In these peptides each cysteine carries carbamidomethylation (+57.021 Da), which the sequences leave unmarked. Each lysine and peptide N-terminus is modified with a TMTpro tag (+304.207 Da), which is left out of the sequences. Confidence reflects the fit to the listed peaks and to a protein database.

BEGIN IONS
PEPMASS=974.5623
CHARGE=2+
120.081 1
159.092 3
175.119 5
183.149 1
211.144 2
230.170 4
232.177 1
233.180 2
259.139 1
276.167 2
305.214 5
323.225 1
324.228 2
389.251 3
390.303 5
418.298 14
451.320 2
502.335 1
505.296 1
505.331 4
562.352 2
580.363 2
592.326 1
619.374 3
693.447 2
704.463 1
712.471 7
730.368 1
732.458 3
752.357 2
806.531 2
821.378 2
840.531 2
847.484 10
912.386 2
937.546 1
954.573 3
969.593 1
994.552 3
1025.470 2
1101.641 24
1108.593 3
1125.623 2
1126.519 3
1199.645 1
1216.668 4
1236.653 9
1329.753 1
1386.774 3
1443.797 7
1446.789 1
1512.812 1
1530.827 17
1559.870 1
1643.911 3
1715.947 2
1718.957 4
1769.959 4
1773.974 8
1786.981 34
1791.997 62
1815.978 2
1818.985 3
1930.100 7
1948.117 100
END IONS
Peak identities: y(1) +R at 175.119; y(2) +T at 276.167; y(3) +I at 389.251; y(4) +I at 502.335; y(6) +PL at 712.471; y(7) +Q at 840.531; y(8) +N at 954.573; y(9) +F at 1101.641; y(10) +D at 1216.668; y(11) +I at 1329.753; y(12) +G at 1386.774; y(13) +G at 1443.797; y(14) +S at 1530.827; b(1) +L at 418.298; b(2) +S at 505.331; b(3) +G at 562.352; b(4) +G at 619.374; b(5) +I at 732.458; b(6) +D at 847.484; b(7) +F at 994.552; b(8) +N at 1108.593; b(9) +Q at 1236.653; b(11) +PL at 1446.789; b(12) +I at 1559.870; y(2)-NH3 at 259.139; y(8)-NH3 at 937.546; y(10)-NH3 at 1199.645; y(14)-H2O at 1512.812; a(1) at 390.303; a(5) at 704.463; parent at 1948.117; PLI internal at 324.228; F immonium at 120.081; intact tag at 305.214
Candidate peptides:
1) LSGGIDFNQPLIITR (confidence 0.99)
Mods: only the fixed ones | Elemental formula: C82[13C]7H147N21[15N]2O25 | Precursor mass error: -0.7 ppm | Intensity explained: 60% | Bonds covered: 13 of 14 | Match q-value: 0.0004 | Source protein: PDZ and LIM domain protein 3 (PDLIM3, A0A9F5MWL2) | Protein positions: 17-31 | Neutral mass: 1947.110 Da | Order not shown by the fragments: P10-L11

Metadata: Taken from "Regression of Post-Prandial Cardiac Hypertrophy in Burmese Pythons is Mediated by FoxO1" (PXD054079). Organism: Python bivittatus. Sample conditions: material: heart ventricle tissue; mixed: pooled feeding timepoints (TMT multiplex). Proteolysis: trypsin. Analysis was carried out on Q Exactive HF-X. Fragment peaks have been charge-reduced to 1+ wherever their charge could be determined.